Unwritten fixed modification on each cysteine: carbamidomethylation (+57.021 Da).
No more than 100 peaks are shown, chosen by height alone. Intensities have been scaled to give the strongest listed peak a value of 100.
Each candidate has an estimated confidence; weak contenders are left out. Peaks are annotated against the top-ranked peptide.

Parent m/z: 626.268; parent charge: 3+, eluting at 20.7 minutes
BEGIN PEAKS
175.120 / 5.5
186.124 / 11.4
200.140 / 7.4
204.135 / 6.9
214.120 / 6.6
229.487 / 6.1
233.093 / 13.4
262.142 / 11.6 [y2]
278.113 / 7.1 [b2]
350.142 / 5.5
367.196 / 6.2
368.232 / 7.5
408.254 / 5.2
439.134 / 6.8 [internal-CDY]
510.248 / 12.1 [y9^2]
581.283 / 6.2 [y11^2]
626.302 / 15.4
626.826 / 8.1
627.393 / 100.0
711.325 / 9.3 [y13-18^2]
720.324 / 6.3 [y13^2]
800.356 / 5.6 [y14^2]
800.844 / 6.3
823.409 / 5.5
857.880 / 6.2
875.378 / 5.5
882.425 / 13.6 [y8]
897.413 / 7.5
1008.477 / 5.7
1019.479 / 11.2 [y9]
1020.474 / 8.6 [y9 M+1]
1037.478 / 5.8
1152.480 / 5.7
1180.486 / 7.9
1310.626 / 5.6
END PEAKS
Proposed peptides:
1. YNCDYAAHGTDLAYDK: 0.90
Modifications: only the fixed ones | Calculated monoisotopic mass: 1875.7734 Da | Explained intensity: 27% | Backbone bonds with an ion: 6 of 15

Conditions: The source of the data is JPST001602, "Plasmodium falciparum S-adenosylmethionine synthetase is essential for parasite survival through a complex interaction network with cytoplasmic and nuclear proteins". The sample: organism: Plasmodium falciparum; strain: NF54; extract: streptavidin pull-down of biotinylated proteins; method: nanoLC-MS/MS Orbitrap Exploris 480 DDA positive mode. Protein digestion was performed with trypsin. Frag. method: HCD.